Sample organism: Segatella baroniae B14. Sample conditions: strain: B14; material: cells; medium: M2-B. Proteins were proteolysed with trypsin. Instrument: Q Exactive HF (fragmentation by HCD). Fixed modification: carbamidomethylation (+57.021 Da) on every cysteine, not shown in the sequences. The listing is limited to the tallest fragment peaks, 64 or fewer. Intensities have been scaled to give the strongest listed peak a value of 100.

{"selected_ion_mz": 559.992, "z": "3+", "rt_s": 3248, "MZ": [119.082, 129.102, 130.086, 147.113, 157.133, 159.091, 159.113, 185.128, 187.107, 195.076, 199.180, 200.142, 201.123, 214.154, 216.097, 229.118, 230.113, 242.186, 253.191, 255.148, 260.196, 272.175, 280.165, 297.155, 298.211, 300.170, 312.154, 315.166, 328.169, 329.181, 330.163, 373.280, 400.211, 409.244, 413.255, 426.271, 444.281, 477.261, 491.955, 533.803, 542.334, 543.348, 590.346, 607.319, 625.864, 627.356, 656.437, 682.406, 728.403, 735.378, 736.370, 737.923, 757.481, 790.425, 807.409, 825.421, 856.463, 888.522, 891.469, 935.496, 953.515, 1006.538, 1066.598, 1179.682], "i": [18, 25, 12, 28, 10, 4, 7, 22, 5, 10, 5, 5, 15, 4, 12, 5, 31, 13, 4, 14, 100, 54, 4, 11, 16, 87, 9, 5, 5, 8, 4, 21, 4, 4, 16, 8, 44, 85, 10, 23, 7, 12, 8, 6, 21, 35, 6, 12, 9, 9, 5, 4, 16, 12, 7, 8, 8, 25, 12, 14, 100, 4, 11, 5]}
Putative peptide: VSQLALLPQGRPEAAK
Match confidence: almost certain, 99%
Calculated mass: 1676.9574 Da | Bonds covered: 9 of 15 | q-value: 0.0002 | Taxon: Segatella baroniae | Residues whose order the peaks leave open: V1-S2, G10-A15
Peak labels:
m/z 129.102: y1-H2O
m/z 130.086: y1-NH3
m/z 147.113: y1
m/z 159.113: a2
m/z 187.107: b2
m/z 201.123: y2-NH3
m/z 297.155: b3-H2O
m/z 298.211: internal LAL
m/z 315.166: b3
m/z 329.181: internal SQL
m/z 426.271: internal QLAL
m/z 477.261: y9^2
m/z 533.803: y10^2
m/z 590.346: y11^2
m/z 625.864: y12^2
m/z 682.406: y13^2
m/z 728.403: y7
m/z 737.923: y14-NH3^2
m/z 856.463: y8
m/z 935.496: y9-H2O
m/z 953.515: y9
m/z 1066.598: y10
m/z 1179.682: y11
Apparently also in the isolation window: TQMTIVPTVK/2 at m/z 559.32, with b2 230.113, y4 444.281, y5 543.348, y6 656.437, y7 757.481, y8 888.522